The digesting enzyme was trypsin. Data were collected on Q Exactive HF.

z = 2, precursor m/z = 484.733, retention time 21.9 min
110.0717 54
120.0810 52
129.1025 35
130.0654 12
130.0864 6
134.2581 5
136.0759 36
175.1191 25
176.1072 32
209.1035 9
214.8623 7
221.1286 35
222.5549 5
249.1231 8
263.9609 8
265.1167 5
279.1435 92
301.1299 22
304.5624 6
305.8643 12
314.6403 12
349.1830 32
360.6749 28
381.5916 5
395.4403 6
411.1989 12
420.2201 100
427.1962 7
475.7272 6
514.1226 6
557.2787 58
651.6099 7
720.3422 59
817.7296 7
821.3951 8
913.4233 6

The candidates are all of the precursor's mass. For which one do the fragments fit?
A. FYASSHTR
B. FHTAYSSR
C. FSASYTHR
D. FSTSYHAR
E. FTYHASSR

FTYHASSR, choice E. b and y ions that find a matching peak: 3 for A, 4 for B, 3 for C, 3 for D and 10 for E.

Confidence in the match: 99%
Peak identities: 420.2201 -> y4 | 279.1435 -> y5++ | 720.3422 -> y6 | 557.2787 -> y5 | 110.0717 -> imm. H | 120.0810 -> imm. F | 136.0759 -> imm. Y | 221.1286 -> a2 | 349.1830 -> y3 | 360.6749 -> y6++ | 175.1191 -> y1 | 301.1299 -> int. YH | 411.1989 -> y7++ | 209.1035 -> int. HA | 249.1231 -> b2 | 821.3951 -> y7 | 475.7272 -> prec-H2O++ | 265.1167 -> int. TY